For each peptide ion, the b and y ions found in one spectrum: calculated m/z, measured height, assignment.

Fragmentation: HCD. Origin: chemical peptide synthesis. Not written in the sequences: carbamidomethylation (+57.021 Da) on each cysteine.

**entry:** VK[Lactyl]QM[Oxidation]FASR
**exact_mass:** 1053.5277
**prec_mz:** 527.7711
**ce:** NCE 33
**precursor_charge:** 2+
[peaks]
(175.119, 174) y1
(262.151, 119) y2
(300.192, 273) b2
(333.188, 93) y3
(428.250, 83) b3
(478.237, 300) y7 2+
(480.257, 165) y4
(627.292, 999) y5
(755.350, 703) y6
(955.467, 125) y7

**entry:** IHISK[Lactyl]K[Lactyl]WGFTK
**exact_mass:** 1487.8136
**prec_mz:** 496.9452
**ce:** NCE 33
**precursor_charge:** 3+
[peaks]
(147.113, 286) y1
(248.160, 541) y2
(251.150, 960) b2
(319.668, 19) y5 2+
(364.234, 664) b3
(395.229, 221) y3
(419.727, 29) y6 2+
(426.253, 16) b6 2+
(451.266, 364) b4
(452.250, 999) y4
(519.785, 24) y7 2+
(547.803, 14) b8 2+
(563.301, 17) y8 2+
(638.330, 889) y5
(651.382, 371) b5
(838.446, 206) y6
(851.499, 263) b6
(1037.578, 13) b7
(1038.562, 10) y7
(1094.599, 37) b8
(1125.594, 27) y8

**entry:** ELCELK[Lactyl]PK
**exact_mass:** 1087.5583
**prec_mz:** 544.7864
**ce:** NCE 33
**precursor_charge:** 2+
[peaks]
(147.113, 274) y1
(243.134, 94) b2
(244.166, 999) y2
(279.186, 4) y4 2+
(444.282, 619) y3
(557.366, 406) y4
(686.408, 468) y5

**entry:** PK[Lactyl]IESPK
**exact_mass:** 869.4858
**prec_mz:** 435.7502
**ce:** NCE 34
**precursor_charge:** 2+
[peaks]
(147.113, 310) y1
(244.166, 898) y2
(270.655, 23) b4 2+
(298.176, 999) b2
(331.198, 485) y3
(387.224, 13) y6 2+
(411.260, 388) b3
(460.240, 194) y4
(540.303, 315) b4
(573.324, 556) y5
(627.335, 313) b5
(724.388, 11) b6
(773.440, 698) y6

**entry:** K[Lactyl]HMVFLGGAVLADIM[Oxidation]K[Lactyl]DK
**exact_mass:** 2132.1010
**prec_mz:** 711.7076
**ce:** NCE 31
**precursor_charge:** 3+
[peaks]
(147.113, 149) y1
(262.140, 68) y2
(338.182, 117) b2
(443.236, 47) b7 2+
(462.256, 381) y3
(469.223, 96) b3
(471.747, 127) b8 2+
(507.265, 175) b9 2+
(511.265, 205) y8 2+
(568.291, 276) b4
(609.291, 273) y4
(715.360, 34) b5
(722.375, 391) y5
(828.444, 383) b6
(837.402, 510) y6
(908.439, 785) y7
(942.487, 591) b8
(1013.524, 999) b9
(1021.523, 545) y8
(1112.592, 283) b10
(1296.713, 165) b12
(1524.824, 106) b14

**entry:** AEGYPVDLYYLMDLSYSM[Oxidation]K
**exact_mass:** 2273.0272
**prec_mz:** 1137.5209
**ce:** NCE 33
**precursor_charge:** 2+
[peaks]
(147.113, 130) y1
(201.087, 606) b2
(258.108, 999) b3
(294.148, 139) y2
(381.180, 192) y3
(544.244, 164) y4
(631.276, 153) y5
(744.360, 190) y6
(859.387, 149) y7
(927.439, 112) y15 2+
(990.427, 223) y8
(1103.511, 144) y9
(1266.574, 192) y10
(1429.638, 133) y11
(1853.870, 89) y15

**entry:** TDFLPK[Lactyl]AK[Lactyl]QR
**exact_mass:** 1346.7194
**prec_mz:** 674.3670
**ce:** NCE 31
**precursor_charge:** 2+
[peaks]
(175.119, 159) y1
(217.082, 343) b2
(303.178, 24) y2
(364.150, 403) b3
(387.727, 15) y5 2+
(423.224, 1) b7 2+
(436.253, 484) y6 2+
(477.234, 21) b4
(492.795, 35) y7 2+
(503.294, 24) y3
(574.331, 86) y4
(587.311, 19) b9 2+
(774.447, 40) y5
(845.440, 15) b7
(871.500, 999) y6
(984.584, 49) y7
(1045.556, 1) b8
(1131.652, 28) y8